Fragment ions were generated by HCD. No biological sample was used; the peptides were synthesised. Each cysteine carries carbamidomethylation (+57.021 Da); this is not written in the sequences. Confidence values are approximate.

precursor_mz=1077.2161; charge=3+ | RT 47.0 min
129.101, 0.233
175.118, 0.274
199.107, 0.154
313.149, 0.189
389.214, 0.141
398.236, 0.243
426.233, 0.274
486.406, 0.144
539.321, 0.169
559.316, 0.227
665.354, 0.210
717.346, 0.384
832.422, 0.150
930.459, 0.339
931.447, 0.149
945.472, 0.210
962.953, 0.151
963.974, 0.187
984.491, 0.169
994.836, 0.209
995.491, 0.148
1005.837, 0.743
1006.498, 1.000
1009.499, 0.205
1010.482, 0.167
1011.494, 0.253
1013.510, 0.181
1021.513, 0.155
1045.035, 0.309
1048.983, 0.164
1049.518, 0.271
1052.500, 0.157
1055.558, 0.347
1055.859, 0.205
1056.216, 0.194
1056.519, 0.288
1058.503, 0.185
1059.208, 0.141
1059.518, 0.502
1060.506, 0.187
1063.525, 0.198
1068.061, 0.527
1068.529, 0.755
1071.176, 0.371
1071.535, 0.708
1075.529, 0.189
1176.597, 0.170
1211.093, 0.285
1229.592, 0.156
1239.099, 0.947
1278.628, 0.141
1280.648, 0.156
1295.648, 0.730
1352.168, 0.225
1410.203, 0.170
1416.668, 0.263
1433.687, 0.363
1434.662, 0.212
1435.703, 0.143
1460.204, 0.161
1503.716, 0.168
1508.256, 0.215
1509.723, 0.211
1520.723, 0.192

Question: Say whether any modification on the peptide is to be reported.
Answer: None.

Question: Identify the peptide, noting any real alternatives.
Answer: LTPTNILGGNVEMKIQSPCVFQQDAVVDR
Probability: 99%

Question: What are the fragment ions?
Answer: 175.118 [y1]; 199.107 [int TP]; 313.149 [int PTN]; 389.214 [y3]; 426.233 [int PTNI]; 539.321 [int PTNIL]; 559.316 [y5]; 717.346 [y12^2+]; 930.459 [y8]; 945.472 [y16^2+]; 1005.837 [y27^3+]; 1059.518 [y9-18]; 1060.506 [y9-17]; 1068.061 [b20-18^2+]; 1068.529 [b20-17^2+]; 1071.535 [prec-17^3+]; 1075.529 [y18^2+]; 1176.597 [y10]; 1239.099 [y22^2+]; 1278.628 [b23^2+]; 1295.648 [y23^2+]; 1352.168 [y24^2+]; 1416.668 [y12-17]; 1433.687 [y12]; 1503.716 [y13-17]; 1508.256 [y27^2+]; 1520.723 [y13]